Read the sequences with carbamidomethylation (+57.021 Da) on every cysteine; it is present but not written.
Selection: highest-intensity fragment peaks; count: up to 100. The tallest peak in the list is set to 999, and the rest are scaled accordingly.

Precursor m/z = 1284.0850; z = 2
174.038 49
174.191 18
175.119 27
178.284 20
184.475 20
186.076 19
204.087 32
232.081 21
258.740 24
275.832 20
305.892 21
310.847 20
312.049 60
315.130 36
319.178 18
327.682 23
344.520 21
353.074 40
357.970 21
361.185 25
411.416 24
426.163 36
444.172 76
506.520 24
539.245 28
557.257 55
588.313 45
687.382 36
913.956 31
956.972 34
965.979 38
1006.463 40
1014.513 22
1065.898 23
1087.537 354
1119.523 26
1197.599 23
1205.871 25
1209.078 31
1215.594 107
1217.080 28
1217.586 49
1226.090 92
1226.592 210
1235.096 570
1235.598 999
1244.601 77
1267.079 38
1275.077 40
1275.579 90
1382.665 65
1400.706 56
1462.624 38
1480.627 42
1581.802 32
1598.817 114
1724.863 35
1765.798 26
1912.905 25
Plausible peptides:
1. (ac)-SAENISTGS(ph)PTGKQPSSEVNLGER	85%
2. (ac)-SAENIS(ph)TGSPTGKQPSSEVNLGER	5%
Modified residues: acetylation on the N-terminus and phosphorylation on S9
Formula: C101H168N31O45P
Precursor mass error: +0.2 ppm
Precursor neutral mass: 2566.155 Da
Order not fixed by the main ion series: S1-E3, S6-G8, P10-T11, G12-K13, P15-E18, N20-L21, G22-E23
Peaks accounted for for the leading candidate:
1235.598 prec-H3PO4++ 13C
1235.096 prec-H3PO4++
1087.537 y10
1598.817 y15
1215.594 y11
1275.579 prec-NH3++
444.172 b4
1382.665 b14-H3PO4
1400.706 y13
557.257 b5
588.313 y5
1480.627 b14
1275.077 prec-H2O++
1462.624 b14-H2O
426.163 b4-H2O
687.382 y6
315.130 internal AEN
1724.863 y17-H3PO4
956.972 y19-H3PO4++
1581.802 y15-NH3
539.245 b5-H2O
175.119 y1
1119.523 y21++
1765.798 y16
1912.905 y19-H3PO4
361.185 y3
1197.599 y11-H2O

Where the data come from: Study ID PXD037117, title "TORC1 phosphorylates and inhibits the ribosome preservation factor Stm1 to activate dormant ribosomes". Species in the dataset: Saccharomyces cerevisiae and Homo sapiens. Recorded for this sample: extract: phosphopeptides (Fe(III)-IMAC enrichment). Acquired on Orbitrap Fusion Lumos.